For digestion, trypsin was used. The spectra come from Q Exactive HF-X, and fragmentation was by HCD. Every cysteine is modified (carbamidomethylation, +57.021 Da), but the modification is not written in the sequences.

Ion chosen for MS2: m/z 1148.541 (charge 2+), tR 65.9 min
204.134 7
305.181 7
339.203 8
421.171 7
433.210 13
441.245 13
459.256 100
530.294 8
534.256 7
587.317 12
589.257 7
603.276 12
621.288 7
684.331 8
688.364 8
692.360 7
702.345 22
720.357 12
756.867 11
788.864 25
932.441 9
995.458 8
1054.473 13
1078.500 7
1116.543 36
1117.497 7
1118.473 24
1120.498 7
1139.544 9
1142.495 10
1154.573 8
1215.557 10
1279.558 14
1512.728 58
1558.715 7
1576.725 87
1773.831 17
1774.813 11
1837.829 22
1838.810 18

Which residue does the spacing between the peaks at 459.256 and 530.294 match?
Gap 71.038: alanine (A), residue mass 71.037.

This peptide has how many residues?
22 residues.

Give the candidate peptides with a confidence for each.
LGFDTSVPSLHM[Oxidation]CFTGAPGTGK (firm)

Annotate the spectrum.
459.256,y5
1576.725,y15
1512.728,y15-64
1116.543,parent-64^2
788.864,y15^2
702.345,b7-18
1837.829,b17
1773.831,b17-64
1279.558,y12
441.245,y5-18
433.210,b4
1054.473,y20-18^2
603.276,b6-18
587.317,y7
720.357,b7
756.867,y15-64^2
1142.495,y11
1215.557,y12-64
1139.544,parent-18^2
932.441,y18^2
530.294,y6
688.364,y8
1154.573,b11
995.458,y10
305.181,y3
1558.715,y15-18
1078.500,y11-64
421.171,internal GFDT
204.134,y2
621.288,b6
692.360,a7
534.256,b5

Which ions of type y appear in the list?
y2, y3, y5, y6, y7, y8, y10, y11, y12, y15 and y18.

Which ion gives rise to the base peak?
For m/z 459.256, the assignment is y5: the last 5 residues (PGTGK), charge 1+.